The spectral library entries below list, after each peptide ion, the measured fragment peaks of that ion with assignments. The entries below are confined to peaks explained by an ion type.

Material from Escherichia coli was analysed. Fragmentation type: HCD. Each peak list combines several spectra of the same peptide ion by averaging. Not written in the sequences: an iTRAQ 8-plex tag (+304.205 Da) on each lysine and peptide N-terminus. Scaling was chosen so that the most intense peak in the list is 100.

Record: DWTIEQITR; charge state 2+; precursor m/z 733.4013
```
420.239 = 100 (b1)
1046.569 = 66 (y8)
175.120 = 63 (y1)
517.312 = 27 (y4)
860.488 = 21 (y7)
259.141 = 18 (y2-NH3)
707.367 = 16 (b3)
949.495 = 14 (b5)
101.072 = 13 (imm. Q)
759.442 = 13 (y6)
305.211 = 13 (tag ion)
158.093 = 12 (y1-NH3)
646.356 = 12 (y5)
1077.557 = 12 (b6)
820.454 = 11 (b4)
276.168 = 11 (y2)
606.319 = 10 (b2)
159.092 = 10 (imm. W)
689.357 = 9 (b3-H2O)
102.056 = 8 (imm. E)
578.323 = 8 (a2)
371.195 = 7 (int IEQ)
389.253 = 7 (y3)
724.397 = 7 (prec-H2O 2+)
1029.548 = 4 (y8-NH3)
472.244 = 4 (int TIEQ)
500.288 = 4 (y4-NH3)
372.229 = 4 (y3-NH3)
```
Estimated confidence: firm, 99%

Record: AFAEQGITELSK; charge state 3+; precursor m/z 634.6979
```
451.316 = 100 (y1)
538.348 = 62 (y2)
908.477 = 50 (b6)
376.246 = 34 (b1)
594.355 = 30 (b3)
523.316 = 29 (b2)
723.398 = 28 (b4)
305.210 = 25 (tag ion)
651.434 = 24 (y3)
102.056 = 23 (imm. E)
881.527 = 17 (y5)
101.072 = 15 (imm. Q)
254.150 = 14 (int GIT-H2O)
851.454 = 11 (b5)
695.398 = 9 (a4)
780.470 = 8 (y4)
1021.550 = 8 (b7)
882.518 = 7 (y5 isotope)
329.147 = 6 (int AEQ)
272.162 = 6 (int GIT)
590.347 = 5 (y8 2+)
495.320 = 5 (a2)
```
Estimated confidence: firm, 99%

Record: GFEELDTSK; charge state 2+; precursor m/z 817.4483
```
362.233 = 100 (b1)
995.502 = 88 (b6)
767.390 = 80 (b4)
638.345 = 60 (b3)
639.406 = 60 (y3)
451.318 = 54 (y1)
509.303 = 49 (b2)
481.308 = 43 (a2)
305.211 = 42 (tag ion)
880.476 = 37 (b5)
538.350 = 29 (y2)
754.428 = 27 (y4)
867.512 = 18 (y5)
739.395 = 17 (a4)
610.352 = 16 (a3)
1096.550 = 16 (b7)
1125.597 = 13 (y7)
1183.586 = 13 (b8)
808.450 = 11 (prec-H2O 2+)
1272.663 = 11 (y8)
852.487 = 10 (a5)
1165.576 = 10 (b8-H2O)
102.056 = 10 (imm. E)
1078.540 = 10 (b7-H2O)
977.490 = 7 (b6-H2O)
737.398 = 5 (y4-NH3)
978.534 = 5 (y6-H2O)
```
Estimated confidence: firm, 99%

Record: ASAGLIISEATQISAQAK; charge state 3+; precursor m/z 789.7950
```
817.511 = 100 (b6)
451.319 = 73 (y1)
808.487 = 59 (y5)
522.357 = 51 (y2)
101.072 = 43 (imm. Q)
305.212 = 39 (tag ion)
930.596 = 38 (b7)
591.343 = 32 (b4)
376.248 = 30 (b1)
102.056 = 25 (imm. E)
721.451 = 22 (y4)
921.574 = 20 (y6)
352.717 = 18 (y4-NH3 2+)
650.416 = 16 (y3)
1146.674 = 14 (b9)
1017.638 = 11 (b8)
1217.707 = 9 (b10)
288.119 = 9 (int SEA)
```
Estimated confidence: firm, 99%

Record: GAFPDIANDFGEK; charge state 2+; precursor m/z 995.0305
```
433.270 = 100 (b2)
580.338 = 77 (b3)
451.315 = 56 (y1)
362.233 = 48 (b1)
792.418 = 45 (b5)
405.274 = 40 (a2)
552.343 = 39 (a3)
305.210 = 33 (tag ion)
1409.713 = 29 (b11)
784.451 = 27 (y4)
905.496 = 13 (b6)
637.383 = 13 (y3)
1205.615 = 11 (b9)
899.475 = 7 (y5)
1627.816 = 6 (y12)
1556.765 = 6 (y11)
976.537 = 6 (b7)
326.171 = 5 (int PDI)
1197.636 = 5 (y8)
1084.547 = 5 (y7)
1090.570 = 5 (b8)
1013.520 = 5 (y6)
1539.736 = 5 (y11-NH3)
626.278 = 4 (int PDIAND)
```
Estimated confidence: firm, 99%